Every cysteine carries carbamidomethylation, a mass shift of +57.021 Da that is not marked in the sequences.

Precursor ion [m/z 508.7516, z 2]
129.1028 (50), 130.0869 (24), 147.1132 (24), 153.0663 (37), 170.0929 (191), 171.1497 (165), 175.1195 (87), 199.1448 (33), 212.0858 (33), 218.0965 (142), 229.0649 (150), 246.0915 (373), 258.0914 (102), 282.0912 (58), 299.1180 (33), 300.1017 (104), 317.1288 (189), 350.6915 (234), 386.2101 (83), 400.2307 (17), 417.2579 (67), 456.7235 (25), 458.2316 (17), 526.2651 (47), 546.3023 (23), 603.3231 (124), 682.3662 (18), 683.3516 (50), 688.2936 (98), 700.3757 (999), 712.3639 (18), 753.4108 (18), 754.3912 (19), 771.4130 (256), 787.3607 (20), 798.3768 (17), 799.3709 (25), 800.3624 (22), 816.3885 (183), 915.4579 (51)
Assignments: {"y1": 175.1195, "y3": 417.2579, "y4": 546.3023, "y5": 603.3231, "y6": 700.3757, "y6++": 350.6915, "y7": 771.4130, "y7++": 386.2101, "b2": 246.0915, "b3": 317.1288, "y3-NH3": 400.2307, "y6-H2O": 682.3662, "y6-NH3": 683.3516, "y7-NH3": 754.3912, "b2-NH3": 229.0649, "b3-H2O": 299.1180, "b3-NH3": 300.1017, "a2": 218.0965, "int(PGENK)": 526.2651}
Leading candidate: NMAPGENKR
Probability: 0.99
Chemical formula: C40H69N15O14S
Theoretical neutral mass: 1015.4869 Da
Matched intensity: 71%
Source protein: 26S proteasome non-ATPase regulatory subunit 2 (PSMD2, Q13200)
Measured neutral mass: 1015.489 Da

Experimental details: The sample is from Homo sapiens. Acquired with HCD fragmentation.